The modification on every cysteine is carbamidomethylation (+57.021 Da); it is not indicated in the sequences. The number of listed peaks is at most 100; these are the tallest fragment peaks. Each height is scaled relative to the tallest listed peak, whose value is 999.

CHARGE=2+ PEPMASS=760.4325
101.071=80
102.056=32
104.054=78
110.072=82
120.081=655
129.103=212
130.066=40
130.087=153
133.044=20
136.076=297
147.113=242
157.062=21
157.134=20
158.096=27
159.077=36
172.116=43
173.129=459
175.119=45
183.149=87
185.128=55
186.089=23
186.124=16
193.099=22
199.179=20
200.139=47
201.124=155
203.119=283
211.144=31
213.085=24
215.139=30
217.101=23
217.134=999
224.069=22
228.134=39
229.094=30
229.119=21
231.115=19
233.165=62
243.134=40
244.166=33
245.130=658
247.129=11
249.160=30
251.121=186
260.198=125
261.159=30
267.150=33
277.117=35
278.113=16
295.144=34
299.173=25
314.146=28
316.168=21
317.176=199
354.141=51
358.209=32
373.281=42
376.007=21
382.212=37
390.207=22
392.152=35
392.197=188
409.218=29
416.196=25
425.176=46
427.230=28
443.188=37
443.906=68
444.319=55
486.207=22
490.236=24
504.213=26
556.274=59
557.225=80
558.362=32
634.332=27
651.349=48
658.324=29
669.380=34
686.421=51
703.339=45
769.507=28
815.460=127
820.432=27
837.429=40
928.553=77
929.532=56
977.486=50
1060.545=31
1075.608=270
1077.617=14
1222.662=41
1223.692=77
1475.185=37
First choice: SIPFFLEQNALLK [99%]
Chemical formula: C73H114N16O19 | Calculated monoisotopic mass: 1518.8446 Da | Cleavages seen: 10 of 12 | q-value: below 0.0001 | Protein: Uncharacterized protein (HMPREF9195_00382, A0AA87TFM0) | Observed mass: 1518.850 Da | Stretches of unproven order: S1-I2, P3-F4
Interpreted peaks: y1 147.11, y2 260.20, y3 373.28, y4 444.32, y5 558.36, y6 686.42, y7 815.46, y8 928.55, y9 1075.61, b2 201.12, y1-H2O 129.10, y1-NH3 130.09, b4-H2O 427.23, a2 173.13, internal-NAL 299.17, internal-QNA 314.15, internal-PFF 392.20, internal-EQNA 443.19, imm Q 101.07, imm E 102.06, imm F 120.08

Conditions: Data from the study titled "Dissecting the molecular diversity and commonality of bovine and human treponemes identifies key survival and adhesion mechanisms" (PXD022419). Recorded for this sample: material: cell pellet. Cleaved with trypsin. The mass spectrometer was Q Exactive.